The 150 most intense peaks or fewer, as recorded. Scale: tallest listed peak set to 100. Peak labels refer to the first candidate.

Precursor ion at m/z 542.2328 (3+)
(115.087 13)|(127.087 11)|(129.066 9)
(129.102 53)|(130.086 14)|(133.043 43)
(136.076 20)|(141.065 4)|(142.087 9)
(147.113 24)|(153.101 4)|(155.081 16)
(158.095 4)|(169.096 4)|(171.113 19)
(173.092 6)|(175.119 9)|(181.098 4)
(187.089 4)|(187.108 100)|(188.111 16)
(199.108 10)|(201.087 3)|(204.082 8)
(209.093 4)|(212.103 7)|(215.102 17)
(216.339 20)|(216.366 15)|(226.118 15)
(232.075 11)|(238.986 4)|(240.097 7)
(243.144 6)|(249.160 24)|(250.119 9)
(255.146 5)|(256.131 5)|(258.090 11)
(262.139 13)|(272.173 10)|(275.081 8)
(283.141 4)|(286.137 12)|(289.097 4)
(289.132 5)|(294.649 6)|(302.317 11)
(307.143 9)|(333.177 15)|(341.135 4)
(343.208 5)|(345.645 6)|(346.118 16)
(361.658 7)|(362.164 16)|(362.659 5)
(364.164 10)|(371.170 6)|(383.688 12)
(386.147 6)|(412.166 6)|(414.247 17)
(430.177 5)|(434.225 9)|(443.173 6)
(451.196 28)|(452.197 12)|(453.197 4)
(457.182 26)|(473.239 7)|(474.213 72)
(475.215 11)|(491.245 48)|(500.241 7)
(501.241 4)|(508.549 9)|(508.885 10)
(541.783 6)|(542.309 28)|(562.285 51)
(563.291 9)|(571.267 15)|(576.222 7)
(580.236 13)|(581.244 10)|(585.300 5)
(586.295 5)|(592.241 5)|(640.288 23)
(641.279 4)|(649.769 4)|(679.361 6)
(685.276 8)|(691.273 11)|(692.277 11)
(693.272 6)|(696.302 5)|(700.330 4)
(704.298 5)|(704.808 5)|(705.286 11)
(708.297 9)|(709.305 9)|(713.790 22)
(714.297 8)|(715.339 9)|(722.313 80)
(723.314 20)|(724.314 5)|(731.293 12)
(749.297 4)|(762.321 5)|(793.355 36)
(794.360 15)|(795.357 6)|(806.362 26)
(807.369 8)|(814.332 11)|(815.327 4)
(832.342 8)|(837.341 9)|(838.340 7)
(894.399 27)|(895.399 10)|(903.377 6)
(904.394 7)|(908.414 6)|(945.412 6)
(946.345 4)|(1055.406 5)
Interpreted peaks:
y1 +K: 147.113
y2 +D: 262.139
y3 +A: 333.177
y4 +T: 434.225
y5 +G: 491.245
y6 +A: 562.285
y7 +C[+57.0215]: 722.313
y7++: 361.658
y8 +A: 793.355
y9 +T: 894.399
b2 +KC[+57.0215]: 289.132
b4 +NA: 474.213
b5 +P: 571.267
b5++: 286.137
b6 +C[+57.0215]: 731.293
b7 +T: 832.342
b8 +A: 903.377
y1-H2O: 129.102
y1-NH3: 130.086
y5-H2O: 473.239
y7-H2O: 704.298
y7-NH3: 705.286
b3-NH3: 386.147
b4-NH3: 457.182
b7-H2O: 814.332
internal-NAP: 283.141
internal-C[+57.0215]AG: 289.097
internal-C[+57.0215]NA: 346.118
internal-APC[+57.0215]T: 430.177
internal-C[+57.0215]NAP: 443.173
C(cam) immonium: 133.043
b4 isotope: 475.215
y6 isotope: 563.291
y7 isotope: 723.314
y7 2nd isotope: 724.314
y8 isotope: 794.360
y8 2nd isotope: 795.357
y9 isotope: 895.399
Suggested sequence: KC[+57.0215]NAPC[+57.0215]TAC[+57.0215]AGTADK (prob. 99%)
Modified residues: carbamidomethylation on C2, carbamidomethylation on C6 and carbamidomethylation on C9 | Matched intensity: 43% | Bonds covered: 12 of 14 | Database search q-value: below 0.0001 | Precursor neutral mass: 1623.677 Da | Stretches of unproven order: K1-C2, N3-A4

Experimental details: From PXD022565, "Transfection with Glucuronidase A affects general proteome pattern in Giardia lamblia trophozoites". The sample material stems from Giardia duodenalis assemblage B. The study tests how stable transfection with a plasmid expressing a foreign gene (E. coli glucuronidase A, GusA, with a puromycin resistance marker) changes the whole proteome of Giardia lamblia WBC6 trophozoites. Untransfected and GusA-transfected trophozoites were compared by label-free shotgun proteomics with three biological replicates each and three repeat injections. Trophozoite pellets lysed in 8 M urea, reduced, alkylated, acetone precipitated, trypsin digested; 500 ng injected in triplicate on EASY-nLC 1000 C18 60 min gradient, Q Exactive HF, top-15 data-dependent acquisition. Conditions of this sample: strain: WBC6; material: trophozoites; genotype: wild type (untransfected); medium: modified TYI-S-33. Protein cleavage by trypsin. The fragmentation method was HCD, and the measurements were made on Q Exactive HF.